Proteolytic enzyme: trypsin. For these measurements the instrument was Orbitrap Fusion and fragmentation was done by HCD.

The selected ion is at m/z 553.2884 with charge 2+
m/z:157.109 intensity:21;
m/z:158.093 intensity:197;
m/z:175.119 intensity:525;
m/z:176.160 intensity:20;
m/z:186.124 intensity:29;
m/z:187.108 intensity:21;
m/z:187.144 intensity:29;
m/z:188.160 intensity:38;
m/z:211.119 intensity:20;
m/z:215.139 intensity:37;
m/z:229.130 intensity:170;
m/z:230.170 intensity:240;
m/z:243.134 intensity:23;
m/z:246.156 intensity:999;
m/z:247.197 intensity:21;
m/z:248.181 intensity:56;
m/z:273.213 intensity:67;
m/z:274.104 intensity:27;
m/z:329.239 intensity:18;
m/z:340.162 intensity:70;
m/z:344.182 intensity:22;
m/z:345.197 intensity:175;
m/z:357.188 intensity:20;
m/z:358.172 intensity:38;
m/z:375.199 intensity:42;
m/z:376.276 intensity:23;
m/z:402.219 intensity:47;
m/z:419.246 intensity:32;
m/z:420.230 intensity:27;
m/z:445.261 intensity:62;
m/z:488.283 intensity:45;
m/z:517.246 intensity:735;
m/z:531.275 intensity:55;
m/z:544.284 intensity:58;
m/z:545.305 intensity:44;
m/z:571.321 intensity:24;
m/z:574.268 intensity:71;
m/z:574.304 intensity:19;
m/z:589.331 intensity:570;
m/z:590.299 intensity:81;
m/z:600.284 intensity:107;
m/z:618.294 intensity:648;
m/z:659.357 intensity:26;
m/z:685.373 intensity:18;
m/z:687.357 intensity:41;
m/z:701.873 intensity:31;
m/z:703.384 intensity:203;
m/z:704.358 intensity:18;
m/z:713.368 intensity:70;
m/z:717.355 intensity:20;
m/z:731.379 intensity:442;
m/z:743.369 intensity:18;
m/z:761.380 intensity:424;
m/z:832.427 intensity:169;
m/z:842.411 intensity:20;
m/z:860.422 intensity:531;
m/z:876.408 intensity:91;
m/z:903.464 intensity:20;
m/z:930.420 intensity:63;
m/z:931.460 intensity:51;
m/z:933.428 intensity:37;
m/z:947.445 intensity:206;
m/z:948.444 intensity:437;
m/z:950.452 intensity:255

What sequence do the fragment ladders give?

For precursor m/z 553.2884 and charge 2+: neutral mass 1104.562 Da.

y fragments, read from the C-terminus, starting with one water and one proton (19.018):
y1 175.119: +156.101 = R
y2 246.156: +71.037 = A
y3 375.199: +129.043 = E
y4 488.283: +113.084 = L/I
y5 589.331: +101.048 = T
y6 704.358: +115.027 = D
y7 761.380: +57.022 = G
Step from the last y ion to MH+: 344.19 = D with the terminal +229.16

b ions in order from the N-terminus, measured from a proton (1.007):
b1 345.197: +344.190 = D with the terminal +229.16
b2 402.219: +57.022 = G
b3 517.246: +115.027 = D
b4 618.294: +101.048 = T
b5 731.379: +113.085 = L/I
b6 860.422: +129.043 = E
b7 931.460: +71.038 = A
Remainder from the last b ion to MH+ minus water: 156.10 = R

Match: (tmt)-DGDTLEAR, calculated mass 1104.561 Da. The masses do not tell L from I, so that choice is not read from the ladders.

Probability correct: 99%
Matched peaks: y1 = 175.119, y2 = 246.156, y3 = 375.199, y4 = 488.283, y5 = 589.331, y6 = 704.358, y7 = 761.380, b1 = 345.197, b2 = 402.219, b3 = 517.246, b4 = 618.294, b5 = 731.379, b6 = 860.422, b7 = 931.460, y1-H2O = 157.109, y1-NH3 = 158.093, y2-NH3 = 229.130, y3-H2O = 357.188, y3-NH3 = 358.172, y5-H2O = 571.321, y7-H2O = 743.369, b4-H2O = 600.284, b5-H2O = 713.368, b6-H2O = 842.411, a4 = 590.299, a5 = 703.384, a6 = 832.427, a7 = 903.464, p-H2O++ = 544.284, internal-TL-CO = 187.144, internal-TL = 215.139, internal-LE = 243.134, internal-GDT = 274.104, internal-TLE = 344.182, whole tag = 230.170